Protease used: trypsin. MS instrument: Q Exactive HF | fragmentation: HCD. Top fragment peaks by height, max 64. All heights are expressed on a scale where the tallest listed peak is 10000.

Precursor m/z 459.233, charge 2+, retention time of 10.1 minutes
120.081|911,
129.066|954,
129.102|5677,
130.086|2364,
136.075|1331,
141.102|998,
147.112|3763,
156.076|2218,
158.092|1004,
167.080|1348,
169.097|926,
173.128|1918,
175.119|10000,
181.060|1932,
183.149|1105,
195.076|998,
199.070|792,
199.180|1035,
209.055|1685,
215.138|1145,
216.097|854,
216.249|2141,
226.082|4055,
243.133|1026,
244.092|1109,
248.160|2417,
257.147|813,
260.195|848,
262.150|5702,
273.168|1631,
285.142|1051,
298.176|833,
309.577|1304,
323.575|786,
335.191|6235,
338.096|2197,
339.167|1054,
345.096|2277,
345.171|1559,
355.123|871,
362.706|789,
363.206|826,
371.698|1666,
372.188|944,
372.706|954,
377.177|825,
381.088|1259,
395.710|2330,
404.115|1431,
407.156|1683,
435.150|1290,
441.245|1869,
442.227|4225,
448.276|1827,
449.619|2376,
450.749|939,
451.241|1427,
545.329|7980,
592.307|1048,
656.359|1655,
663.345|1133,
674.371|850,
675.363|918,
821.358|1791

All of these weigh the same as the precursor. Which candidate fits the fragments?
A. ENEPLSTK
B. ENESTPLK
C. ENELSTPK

Option A. Matches among the b and y ions: 8 for A, 6 for B and 5 for C.

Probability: 99%
Identified fragments:
  545.329 y5
  335.191 y3
  129.102 y1-H2O
  226.082 b2-H2O
  147.112 y1
  248.160 y2
  130.086 y1-NH3
  448.276 y4
  656.359 y6-H2O
  273.168 y5²⁺
  244.092 b2
  355.123 b3-H2O
  216.097 a2
  674.371 y6
  298.176 PLS internal